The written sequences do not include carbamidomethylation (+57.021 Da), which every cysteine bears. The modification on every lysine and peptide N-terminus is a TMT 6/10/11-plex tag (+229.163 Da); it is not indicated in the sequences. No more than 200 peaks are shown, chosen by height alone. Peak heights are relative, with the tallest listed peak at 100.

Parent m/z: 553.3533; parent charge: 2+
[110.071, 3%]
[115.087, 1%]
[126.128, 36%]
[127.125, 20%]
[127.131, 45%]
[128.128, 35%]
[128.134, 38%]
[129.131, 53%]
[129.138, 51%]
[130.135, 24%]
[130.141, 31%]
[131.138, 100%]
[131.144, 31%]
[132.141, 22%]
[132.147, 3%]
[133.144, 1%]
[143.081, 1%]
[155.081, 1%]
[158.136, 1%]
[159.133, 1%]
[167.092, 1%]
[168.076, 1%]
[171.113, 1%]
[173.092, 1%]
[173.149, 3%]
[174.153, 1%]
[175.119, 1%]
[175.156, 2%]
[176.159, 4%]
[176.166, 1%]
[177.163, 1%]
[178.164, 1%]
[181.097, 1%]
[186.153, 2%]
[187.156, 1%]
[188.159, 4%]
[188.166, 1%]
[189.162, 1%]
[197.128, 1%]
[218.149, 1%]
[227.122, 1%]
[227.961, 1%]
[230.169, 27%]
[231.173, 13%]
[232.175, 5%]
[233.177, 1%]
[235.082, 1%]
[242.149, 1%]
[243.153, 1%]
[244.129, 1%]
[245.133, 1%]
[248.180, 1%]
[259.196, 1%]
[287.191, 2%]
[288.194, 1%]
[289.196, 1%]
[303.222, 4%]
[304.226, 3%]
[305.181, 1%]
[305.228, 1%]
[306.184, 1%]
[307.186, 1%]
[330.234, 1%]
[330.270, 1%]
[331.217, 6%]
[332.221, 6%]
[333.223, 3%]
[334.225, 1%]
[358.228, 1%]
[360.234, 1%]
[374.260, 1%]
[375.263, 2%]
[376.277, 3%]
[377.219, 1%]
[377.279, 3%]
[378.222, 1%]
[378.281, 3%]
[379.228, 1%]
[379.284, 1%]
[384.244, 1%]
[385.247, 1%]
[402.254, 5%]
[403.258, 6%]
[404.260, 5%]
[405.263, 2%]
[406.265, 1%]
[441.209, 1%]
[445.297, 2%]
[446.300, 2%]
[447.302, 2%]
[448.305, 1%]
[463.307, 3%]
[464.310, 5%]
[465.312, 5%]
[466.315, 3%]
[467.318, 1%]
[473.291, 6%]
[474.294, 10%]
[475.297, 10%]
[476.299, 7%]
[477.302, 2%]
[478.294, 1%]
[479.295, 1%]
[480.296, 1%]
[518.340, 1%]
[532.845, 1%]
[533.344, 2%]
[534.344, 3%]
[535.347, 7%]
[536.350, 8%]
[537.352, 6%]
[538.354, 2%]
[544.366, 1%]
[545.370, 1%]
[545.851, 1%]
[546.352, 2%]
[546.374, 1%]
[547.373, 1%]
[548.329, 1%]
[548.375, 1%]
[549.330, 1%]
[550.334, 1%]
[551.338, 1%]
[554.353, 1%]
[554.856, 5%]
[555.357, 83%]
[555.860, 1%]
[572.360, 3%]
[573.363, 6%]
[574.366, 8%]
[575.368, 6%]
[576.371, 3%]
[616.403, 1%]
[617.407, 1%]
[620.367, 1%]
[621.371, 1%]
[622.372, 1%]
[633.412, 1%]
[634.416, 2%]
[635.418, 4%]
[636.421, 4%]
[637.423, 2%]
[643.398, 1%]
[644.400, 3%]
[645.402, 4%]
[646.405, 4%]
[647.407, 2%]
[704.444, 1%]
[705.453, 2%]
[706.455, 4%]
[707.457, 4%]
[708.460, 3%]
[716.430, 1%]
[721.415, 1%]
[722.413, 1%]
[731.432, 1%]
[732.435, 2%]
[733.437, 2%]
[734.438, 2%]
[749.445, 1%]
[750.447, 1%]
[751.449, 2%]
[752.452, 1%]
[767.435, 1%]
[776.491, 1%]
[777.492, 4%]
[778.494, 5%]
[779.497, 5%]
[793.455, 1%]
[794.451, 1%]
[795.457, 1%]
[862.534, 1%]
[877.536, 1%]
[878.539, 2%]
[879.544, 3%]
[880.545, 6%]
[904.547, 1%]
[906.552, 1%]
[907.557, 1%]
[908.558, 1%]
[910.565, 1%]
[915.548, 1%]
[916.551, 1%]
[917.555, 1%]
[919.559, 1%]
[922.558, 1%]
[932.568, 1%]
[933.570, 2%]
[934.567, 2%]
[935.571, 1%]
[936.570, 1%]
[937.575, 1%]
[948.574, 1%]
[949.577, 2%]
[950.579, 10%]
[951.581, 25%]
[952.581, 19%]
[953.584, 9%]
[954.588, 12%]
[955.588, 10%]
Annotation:
  376.277 y1 +K
  463.307 y2 +S
  534.344 y3 +A
  633.412 y4 +V
  704.444 y5 +A
  331.217 b1 +T
  402.254 b2 +A
  473.291 b3 +A
  572.360 b4 +V
  643.398 b5 +A
  384.244 b2-H2O
  303.222 a1
  374.260 a2
  445.297 a3
  544.366 a4
  230.169 cleaved tag
  126.128 reporter ion
  127.125 reporter ion
  127.131 reporter ion
  128.128 reporter ion
  128.134 reporter ion
  129.131 reporter ion
  129.138 reporter ion
  130.135 reporter ion
  130.141 reporter ion
  131.138 reporter ion
  131.144 reporter ion
  132.141 reporter ion M+1
  132.147 reporter ion M+1
  133.144 reporter ion M+2
Best hit: TAAVASK 90%
Modified residues: only the fixed ones
Molecular formula: C43[13C]8H90N10[15N]2O14
Calculated mass: 1104.6909 Da
Precursor error: +1.1 ppm
Matched intensity: 54%
Bond coverage: 6 of 6
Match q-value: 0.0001
Measured neutral mass: 1104.692 Da
Order not shown by the fragments: none

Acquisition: organism=Drosophila melanogaster. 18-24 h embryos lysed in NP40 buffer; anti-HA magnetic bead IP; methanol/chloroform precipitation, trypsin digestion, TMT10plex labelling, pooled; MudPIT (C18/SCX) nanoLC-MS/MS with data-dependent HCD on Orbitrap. The sample: material: embryos; time: 18-24 h after egg laying; extract: anti-HA immunoprecipitation; mixed conditions: BRWD3-HA IP and Oregon-R control IP, 3 replicates each. The digest was prepared with trypsin. Peptides were fragmented with HCD and the spectra were recorded on Orbitrap Fusion.